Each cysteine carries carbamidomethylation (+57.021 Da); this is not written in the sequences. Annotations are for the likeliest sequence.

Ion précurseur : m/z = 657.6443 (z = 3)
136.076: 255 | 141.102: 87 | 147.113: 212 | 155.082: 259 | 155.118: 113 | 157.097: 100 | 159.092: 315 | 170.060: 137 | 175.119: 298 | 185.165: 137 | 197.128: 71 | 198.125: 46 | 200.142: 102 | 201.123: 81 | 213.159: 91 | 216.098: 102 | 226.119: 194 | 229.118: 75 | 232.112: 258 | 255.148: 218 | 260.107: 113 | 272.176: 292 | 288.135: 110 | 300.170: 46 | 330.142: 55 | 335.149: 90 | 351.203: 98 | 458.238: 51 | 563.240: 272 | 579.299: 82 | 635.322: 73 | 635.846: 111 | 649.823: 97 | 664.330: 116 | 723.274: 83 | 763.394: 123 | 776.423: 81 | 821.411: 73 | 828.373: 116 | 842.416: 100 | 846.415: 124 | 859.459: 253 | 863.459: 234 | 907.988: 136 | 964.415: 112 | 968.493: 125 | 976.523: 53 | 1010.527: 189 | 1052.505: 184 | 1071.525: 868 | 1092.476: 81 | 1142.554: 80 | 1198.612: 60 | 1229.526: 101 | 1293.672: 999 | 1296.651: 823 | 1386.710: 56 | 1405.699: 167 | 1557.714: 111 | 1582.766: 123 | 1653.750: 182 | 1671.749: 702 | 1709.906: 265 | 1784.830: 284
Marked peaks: 175.119: y1+ +R; 335.149: y2+ +C; 563.240: y4+ +PM; 723.274: y5+ +C; 964.415: y7+ +QL; 1092.476: y8+ +Q; 1229.526: y9+ +H; 1557.714: y12+ +SQL; 1671.749: y13+ +N; 1784.830: y14+ +L; 300.170: b2+ +WL; 1653.750: y13-H2O+; 272.176: a2+; 330.142: int. NSQ; 159.092: imm(W)
Putative peptide: WLNSQLHQQLCPMCR (very high)
Formula: C83H131N27O23S3 | Theoretical neutral mass: 1969.9073 Da | Error: +1.9 ppm | Intensity explained: 26% | Bonds covered: 10 of 14 | Organism: Nematostella vectensis | Measured neutral mass: 1969.911 Da | Order not shown by the fragments: S4-L6, Q9-L10, P12-M13

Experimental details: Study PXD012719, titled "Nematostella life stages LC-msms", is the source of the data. organism=Nematostella vectensis. The protease here was trypsin. Analysis was carried out on Q Exactive. Where isotope peaks gave a fragment's charge, it was converted to its singly charged m/z.